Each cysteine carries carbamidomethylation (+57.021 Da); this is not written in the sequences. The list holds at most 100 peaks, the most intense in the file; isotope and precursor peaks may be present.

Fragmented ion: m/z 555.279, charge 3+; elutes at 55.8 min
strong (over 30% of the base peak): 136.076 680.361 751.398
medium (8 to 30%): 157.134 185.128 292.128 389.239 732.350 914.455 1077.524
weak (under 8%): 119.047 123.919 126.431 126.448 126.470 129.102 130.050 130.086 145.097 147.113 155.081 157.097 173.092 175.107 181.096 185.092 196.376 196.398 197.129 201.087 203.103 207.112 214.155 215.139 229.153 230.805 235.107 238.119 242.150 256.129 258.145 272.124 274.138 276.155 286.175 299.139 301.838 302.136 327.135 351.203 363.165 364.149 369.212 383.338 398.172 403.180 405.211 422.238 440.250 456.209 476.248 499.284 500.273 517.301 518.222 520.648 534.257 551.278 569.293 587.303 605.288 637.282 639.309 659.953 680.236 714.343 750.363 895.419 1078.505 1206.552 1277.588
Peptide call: ALTTAEYYAYQLEK - 0.99
Modified residues: none
Elemental formula: C77H114N16O25
Intensity explained: 90%
Cleavages seen: 11 of 13
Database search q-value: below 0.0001
Source protein: Vacuolar proton pump subunit B (SMACR_06242, A0A8S8ZRD6)
Taxon: Sordaria macrospora
Stretches of unproven order: A1-L2, A5-E6
Peaks accounted for: Imm-Y = 136.076, y6 = 751.398, y5 = 680.361, a2 = 157.134, y7 = 914.455, y3 = 389.239, b2 = 185.128, int(YQ) = 292.128, b7-18 = 732.350, y8 = 1077.524, int(YA-28) = 207.112, y4 = 517.301, int(AYQ) = 363.165, y1 = 147.113, b6-18 = 569.293, y1-17 = 130.086, int(TT-18) = 185.092, int(TTA-18) = 256.129, y4-17 = 500.273, y2 = 276.155, y2-18 = 258.145, y1-18 = 129.102, int(YA) = 235.107, int(AE) = 201.087, y4-18 = 499.284, int(TA) = 173.092, int(AYQL) = 476.248, int(TT-28) = 175.107, int(TTAE) = 403.180, int(YY-28) = 299.139, b6 = 587.303, int(TA-28) = 145.097, int(YQLE) = 534.257, b3 = 286.175, b8-18 = 895.419, int(YQL) = 405.211, b4-18 = 369.212, int(TT) = 203.103, b5-18 = 440.250, int(TAE) = 302.136, int(AEY) = 364.149, b7 = 750.363, int(YYA) = 398.172, int(QL) = 242.150, int(TTA) = 274.138, int(LT) = 215.139, int(YY) = 327.135, y10^2+ = 639.309, int(LT-18) = 197.129, int(TA-18) = 155.081, int(QL-28) = 214.155

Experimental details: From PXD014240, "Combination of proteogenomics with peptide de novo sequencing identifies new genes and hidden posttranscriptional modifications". Sampled organism(s): Sordaria macrospora. Sample details: strain: R19027 (wild type); genotype: wild type; genome: PRJNA391581; material: mycelium; time: 7 days; medium: BMM liquid medium; method: trypsin digestion, pH 8. Digestion: trypsin.